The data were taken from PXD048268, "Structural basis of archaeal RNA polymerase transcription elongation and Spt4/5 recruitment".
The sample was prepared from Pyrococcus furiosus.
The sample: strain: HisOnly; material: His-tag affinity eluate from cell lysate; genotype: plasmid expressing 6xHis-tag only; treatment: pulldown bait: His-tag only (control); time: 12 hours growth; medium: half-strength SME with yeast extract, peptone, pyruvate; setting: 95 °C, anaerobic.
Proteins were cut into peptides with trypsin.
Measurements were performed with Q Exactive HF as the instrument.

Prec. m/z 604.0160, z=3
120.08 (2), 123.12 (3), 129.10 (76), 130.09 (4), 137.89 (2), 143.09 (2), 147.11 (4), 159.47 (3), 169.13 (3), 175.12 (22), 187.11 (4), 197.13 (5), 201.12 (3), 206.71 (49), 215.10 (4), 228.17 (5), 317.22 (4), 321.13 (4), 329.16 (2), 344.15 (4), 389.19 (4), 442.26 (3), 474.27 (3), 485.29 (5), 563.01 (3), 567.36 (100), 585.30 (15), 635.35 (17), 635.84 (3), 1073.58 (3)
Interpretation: VKVDVPVKDGDVIEGLK - 90%
Mods: none
Molecular formula: C81H140N20O26
Calculated monoisotopic mass: 1809.0248 Da
Precursor error: +0.8 ppm
Share of listed intensity explained: 32%
Bonds covered: 6 of 16
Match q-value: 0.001
From protein: Glyoxalase II family member (PF0038, Q8U4P2)
Order not shown by the fragments: V1-K2, V3-D4, P6-V7, K8-E14, G15-L16
Fragment matches: y1-H2O (129.10); y1-NH3 (130.09); y1 (147.11); b2 (228.17); y3 (317.22); b4 (442.26); y12++ (635.35); y10 (1073.58)